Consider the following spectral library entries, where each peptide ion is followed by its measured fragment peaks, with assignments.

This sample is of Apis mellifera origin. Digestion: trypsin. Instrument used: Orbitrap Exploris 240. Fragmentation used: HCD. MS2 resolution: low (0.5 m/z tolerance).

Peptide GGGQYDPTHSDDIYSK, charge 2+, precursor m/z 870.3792
136.13; I=10000 "immonium Y" | 147.18; I=5273 "y1" | 172.15; I=2888 "b3" | 186.17; I=7925 | 189.19; I=6245 | 216.24; I=2981 "y2-H2O" |
226.13; I=2512 | 234.26; I=9766 "y2" | 235.22; I=2019 | 242.25; I=1873 | 243.21; I=2157 | 283.18; I=1766 "b4-NH3" |
300.24; I=4917 "b4" | 318.25; I=1504 | 336.22; I=1530 | 397.31; I=6953 "y3" | 398.24; I=1653 "y3 13C" | 402.22; I=3774 |
403.31; I=1682 | 418.18; I=2448 | 455.26; I=2280 | 510.33; I=2389 "y4" | 538.27; I=1991 | 625.37; I=2073 "y5" |
635.31; I=1674 | 653.36; I=6538 | 654.22; I=2313 | 766.42; I=3210 | 768.39; I=1724 | 827.37; I=3572 "y7" |
931.50; I=1475 | 964.49; I=2035 "y8" | 1044.56; I=1753 | 1144.64; I=1560 "y10-H2O" | 1162.64; I=6499 "y10" | 1163.65; I=5942 "y10 13C" |
1230.60; I=2703 "b12" | 1231.52; I=3137 | 1277.61; I=1490 "y11" | 1343.77; I=1855 "b13"
Estimated confidence: 99%